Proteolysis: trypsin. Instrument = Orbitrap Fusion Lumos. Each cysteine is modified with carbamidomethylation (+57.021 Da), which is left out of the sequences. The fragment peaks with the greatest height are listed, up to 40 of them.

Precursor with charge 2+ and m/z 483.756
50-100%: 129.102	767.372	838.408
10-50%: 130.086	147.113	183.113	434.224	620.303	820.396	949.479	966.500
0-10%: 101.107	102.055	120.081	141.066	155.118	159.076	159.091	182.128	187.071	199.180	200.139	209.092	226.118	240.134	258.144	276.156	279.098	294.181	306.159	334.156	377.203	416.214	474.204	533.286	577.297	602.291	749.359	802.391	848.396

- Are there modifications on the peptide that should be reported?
  The answer is no.

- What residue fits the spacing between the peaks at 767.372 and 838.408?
  The gap amounts to 71.036; the matching residue is alanine (A) at residue mass 71.037.

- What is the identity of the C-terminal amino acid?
  That is lysine (K).

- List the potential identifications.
  1) KAFWGTEK - 99%

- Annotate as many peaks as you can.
  a1	101.11
imm. E	102.06
imm. F	120.08
y1-H2O	129.10
y1-NH3	130.09
internal GT-H2O	141.07
y1	147.11
internal GT	159.08
imm. W	159.09
b2-H2O	182.13
b2-NH3	183.11
b2	200.14
y2-H2O	258.14
y2	276.16
internal FW-CO	306.16
internal FW	334.16
y3	377.20
y4-H2O	416.21
y4	434.22
b4	533.29
y5-H2O	602.29
y5	620.30
y6-H2O	749.36
y6	767.37
b7-H2O	802.39
b7	820.40
y7	838.41
p	966.50

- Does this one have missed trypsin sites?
  Number missed: 1, directly after K1.

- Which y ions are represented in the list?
  y1, y2, y3, y4, y5, y6 and y7.

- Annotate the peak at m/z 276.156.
  For m/z 276.156, the assignment is y2: the last 2 residues (EK), charge 1+.

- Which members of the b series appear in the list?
  b2, b4 and b7.